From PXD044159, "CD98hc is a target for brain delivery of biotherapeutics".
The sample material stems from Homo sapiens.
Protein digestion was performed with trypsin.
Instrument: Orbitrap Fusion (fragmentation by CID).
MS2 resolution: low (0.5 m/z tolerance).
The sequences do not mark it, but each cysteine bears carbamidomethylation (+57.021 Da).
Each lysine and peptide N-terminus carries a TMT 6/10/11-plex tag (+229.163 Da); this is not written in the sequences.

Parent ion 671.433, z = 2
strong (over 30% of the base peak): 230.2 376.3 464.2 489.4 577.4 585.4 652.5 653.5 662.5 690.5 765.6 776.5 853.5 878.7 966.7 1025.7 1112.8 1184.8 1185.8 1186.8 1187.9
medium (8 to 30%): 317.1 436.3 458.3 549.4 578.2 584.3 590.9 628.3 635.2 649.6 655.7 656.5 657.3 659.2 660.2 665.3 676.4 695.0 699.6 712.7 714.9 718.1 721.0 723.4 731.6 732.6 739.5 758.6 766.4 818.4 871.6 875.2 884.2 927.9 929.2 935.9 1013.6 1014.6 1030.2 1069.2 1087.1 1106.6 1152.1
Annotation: b1 = 317.1; y1 = 376.3; a2 = 436.3; b2 = 464.2; y2 = 489.4; a3 = 549.4; b3 = 577.4; b3 isotope = 578.2; y3 = 652.5; y3 isotope = 653.5; prec-H2O++ = 662.5; b4 = 690.5; y4 = 765.6; b5 = 853.5; y5 = 878.7; b6 = 966.7; y6 = 1025.7
Assignment: SFIIYLK
How sure: 99%
Modified residues: only the fixed ones | Molecular formula: C61[13C]8H110N10[15N]2O14 | Calculated monoisotopic mass: 1340.8474 Da | Intensity explained: 52% | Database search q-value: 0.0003 | Order taken from the database: none